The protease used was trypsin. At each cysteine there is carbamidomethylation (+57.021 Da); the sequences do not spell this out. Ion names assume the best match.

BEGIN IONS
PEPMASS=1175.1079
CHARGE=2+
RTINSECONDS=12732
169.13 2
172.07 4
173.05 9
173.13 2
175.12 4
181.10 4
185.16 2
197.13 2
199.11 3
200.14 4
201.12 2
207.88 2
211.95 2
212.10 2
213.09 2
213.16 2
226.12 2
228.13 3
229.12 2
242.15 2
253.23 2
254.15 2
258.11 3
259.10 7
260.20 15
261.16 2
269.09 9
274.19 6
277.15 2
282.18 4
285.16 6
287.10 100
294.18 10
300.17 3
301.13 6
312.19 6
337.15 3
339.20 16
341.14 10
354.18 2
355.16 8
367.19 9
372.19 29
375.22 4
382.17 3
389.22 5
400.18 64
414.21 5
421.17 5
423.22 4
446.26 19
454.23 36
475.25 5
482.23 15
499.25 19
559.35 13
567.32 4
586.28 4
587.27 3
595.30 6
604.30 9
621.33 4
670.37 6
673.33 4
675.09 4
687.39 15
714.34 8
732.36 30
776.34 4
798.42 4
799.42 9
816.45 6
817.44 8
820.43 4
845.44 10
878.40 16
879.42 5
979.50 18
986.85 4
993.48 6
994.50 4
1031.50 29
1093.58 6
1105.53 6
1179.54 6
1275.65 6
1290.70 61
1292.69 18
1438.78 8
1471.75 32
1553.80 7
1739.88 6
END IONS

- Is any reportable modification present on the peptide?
  Negative.

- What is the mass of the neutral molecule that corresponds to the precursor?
  2348.201 Da, calculated as (m/z − 1.00728) × 2.

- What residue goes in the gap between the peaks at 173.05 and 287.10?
  The residue mass of asparagine (N) is 114.04, which matches the gap of 114.05.

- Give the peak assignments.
  y_2 260.20, y_3 375.22, y_4 446.26, y_5 559.35, y_6 687.39, y_7 816.45, y_8 979.50, y_11 1290.70, b_2 173.05, b_3 287.10, b_4 400.18, b_5 499.25, b_7 798.42, y_6-NH3 670.37, y_7-NH3 799.42, b_3-H2O 269.09, b_4-H2O 382.17, b_5-NH3 482.23, b_6-NH3 595.30, a_3 259.10, a_4 372.19, internal GN 172.07, internal PT-H2O 181.10, internal LV-CO 185.16, internal PT 199.11, internal NL-CO 200.14, internal DL-CO 201.12, internal LV 213.16, internal NL 228.13, internal DL 229.12, internal QI 242.15, internal EQ 258.11, internal LY 277.15, internal GNL 285.16, internal PTL-H2O 294.18, internal LW 300.17, internal WN 301.13, internal PTL 312.19, internal LWN 414.21, internal YEQ 421.17, internal PTLY 475.25, internal PTLYE 604.30, internal PTLYEQ 732.36

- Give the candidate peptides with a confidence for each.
  - DGNLVLWNFPTLYEQIADLK - 0.99